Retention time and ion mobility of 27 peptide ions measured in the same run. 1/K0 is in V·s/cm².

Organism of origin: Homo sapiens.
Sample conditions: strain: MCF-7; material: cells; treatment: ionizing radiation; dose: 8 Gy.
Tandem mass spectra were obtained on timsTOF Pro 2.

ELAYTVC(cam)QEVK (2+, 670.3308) RT 24.8 min; 1/K0 = 0.972
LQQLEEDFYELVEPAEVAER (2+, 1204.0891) RT 79.1 min; 1/K0 = 1.293
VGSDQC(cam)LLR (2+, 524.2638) RT 13.3 min; 1/K0 = 0.839
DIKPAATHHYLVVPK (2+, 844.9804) RT 14.6 min; 1/K0 = 1.100
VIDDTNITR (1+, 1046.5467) RT 11.2 min; 1/K0 = 1.145
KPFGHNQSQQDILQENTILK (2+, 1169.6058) RT 27.9 min; 1/K0 = 1.244
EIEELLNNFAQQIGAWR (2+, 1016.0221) RT 84.6 min; 1/K0 = 1.183
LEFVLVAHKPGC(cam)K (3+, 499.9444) RT 23.7 min; 1/K0 = 0.801
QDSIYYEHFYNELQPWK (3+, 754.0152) RT 59.2 min; 1/K0 = 0.924
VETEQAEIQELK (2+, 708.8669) RT 22.4 min; 1/K0 = 1.004
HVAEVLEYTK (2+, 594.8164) RT 14.6 min; 1/K0 = 0.929
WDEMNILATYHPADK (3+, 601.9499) RT 49.6 min; 1/K0 = 0.888
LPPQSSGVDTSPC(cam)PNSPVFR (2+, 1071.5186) RT 35.1 min; 1/K0 = 1.193
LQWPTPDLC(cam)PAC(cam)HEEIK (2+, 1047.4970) RT 47.1 min; 1/K0 = 1.192
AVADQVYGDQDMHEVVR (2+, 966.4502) RT 26.2 min; 1/K0 = 1.187
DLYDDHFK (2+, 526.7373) RT 17.0 min; 1/K0 = 0.869
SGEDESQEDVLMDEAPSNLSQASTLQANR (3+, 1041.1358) RT 52.6 min; 1/K0 = 1.060
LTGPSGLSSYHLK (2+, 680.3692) RT 23.9 min; 1/K0 = 1.034
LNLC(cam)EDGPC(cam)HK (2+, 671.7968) RT 9.4 min; 1/K0 = 0.958
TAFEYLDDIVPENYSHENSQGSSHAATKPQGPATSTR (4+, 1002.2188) RT 43.1 min; 1/K0 = 1.140
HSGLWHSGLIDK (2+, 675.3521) RT 16.4 min; 1/K0 = 0.983
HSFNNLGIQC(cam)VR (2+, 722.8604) RT 21.8 min; 1/K0 = 1.007
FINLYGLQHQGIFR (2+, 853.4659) RT 56.8 min; 1/K0 = 1.159
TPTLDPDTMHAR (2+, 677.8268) RT 14.7 min; 1/K0 = 0.970
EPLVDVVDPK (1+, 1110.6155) RT 34.3 min; 1/K0 = 1.252
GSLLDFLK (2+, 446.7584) RT 66.6 min; 1/K0 = 0.826
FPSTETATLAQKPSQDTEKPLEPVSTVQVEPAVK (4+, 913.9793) RT 43.6 min; 1/K0 = 1.140